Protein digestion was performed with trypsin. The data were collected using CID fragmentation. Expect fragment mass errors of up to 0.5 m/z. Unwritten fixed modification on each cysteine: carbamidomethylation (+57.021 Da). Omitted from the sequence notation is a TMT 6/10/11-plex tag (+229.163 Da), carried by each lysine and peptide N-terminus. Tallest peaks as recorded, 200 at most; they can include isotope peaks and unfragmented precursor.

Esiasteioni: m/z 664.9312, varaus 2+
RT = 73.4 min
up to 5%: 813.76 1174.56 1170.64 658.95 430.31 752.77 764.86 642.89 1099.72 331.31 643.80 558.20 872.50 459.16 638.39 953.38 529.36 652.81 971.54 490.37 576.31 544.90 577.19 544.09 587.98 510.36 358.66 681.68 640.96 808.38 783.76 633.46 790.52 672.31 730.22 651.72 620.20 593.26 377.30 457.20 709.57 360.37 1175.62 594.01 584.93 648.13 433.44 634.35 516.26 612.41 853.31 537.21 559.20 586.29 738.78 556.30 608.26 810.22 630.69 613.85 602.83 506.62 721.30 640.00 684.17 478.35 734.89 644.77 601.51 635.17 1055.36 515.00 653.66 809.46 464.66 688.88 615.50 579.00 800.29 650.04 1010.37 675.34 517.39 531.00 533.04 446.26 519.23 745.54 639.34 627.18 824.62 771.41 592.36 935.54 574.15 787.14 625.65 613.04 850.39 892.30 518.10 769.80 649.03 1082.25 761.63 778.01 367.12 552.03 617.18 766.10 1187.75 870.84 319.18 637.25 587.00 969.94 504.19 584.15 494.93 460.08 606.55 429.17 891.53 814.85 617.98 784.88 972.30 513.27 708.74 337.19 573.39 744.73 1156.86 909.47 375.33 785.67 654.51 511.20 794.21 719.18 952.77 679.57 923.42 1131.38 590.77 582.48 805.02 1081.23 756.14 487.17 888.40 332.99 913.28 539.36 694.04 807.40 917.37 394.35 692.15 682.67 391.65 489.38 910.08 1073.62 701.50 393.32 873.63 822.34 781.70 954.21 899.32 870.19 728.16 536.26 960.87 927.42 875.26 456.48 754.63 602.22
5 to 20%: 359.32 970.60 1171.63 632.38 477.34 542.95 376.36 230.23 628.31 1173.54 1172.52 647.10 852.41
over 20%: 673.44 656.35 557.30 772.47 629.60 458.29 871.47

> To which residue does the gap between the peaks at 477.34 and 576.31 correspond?
Peak-to-peak difference 98.97; matches valine (V), residue mass 99.07.

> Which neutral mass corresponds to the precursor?
Applying (m/z − 1.00728) × 2 yields 1327.848 Da.

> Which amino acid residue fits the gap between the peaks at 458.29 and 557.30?
The gap is 99.01, which matches valine (V), residue mass 99.07.

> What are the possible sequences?
- EVVVPVTK	secure

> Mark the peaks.
- y1, 376.36
- y2, 477.34
- y3, 576.31
- y4, 673.44
- y5, 772.47
- y6, 871.47
- y7, 970.60
- b2, 458.29
- b3, 557.30
- b6, 852.41
- b4-H2O, 638.39
- a1, 331.31
- a2, 430.31
- a3, 529.36
- a4, 628.31
- b1 or y1-NH3, 359.32
- y1 13C, 377.30
- b2 13C, 459.16
- y2 13C, 478.35
- b3 13C, 558.20
- b4-H2O 13C, 639.34
- b6 13C, 853.31
- y6 13C, 872.50
- y7 13C, 971.54

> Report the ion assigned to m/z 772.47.
Ion: y5. m/z: 772.47. Corresponds to the last 5 residues (VPVTK), charge 1+.

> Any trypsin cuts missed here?
None were missed.

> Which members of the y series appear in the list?
y1, y2, y3, y4, y5, y6 and y7.

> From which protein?
Echinoderm microtubule-associated protein-like 1 (Eml1, Q05BC3), residues 120 to 127.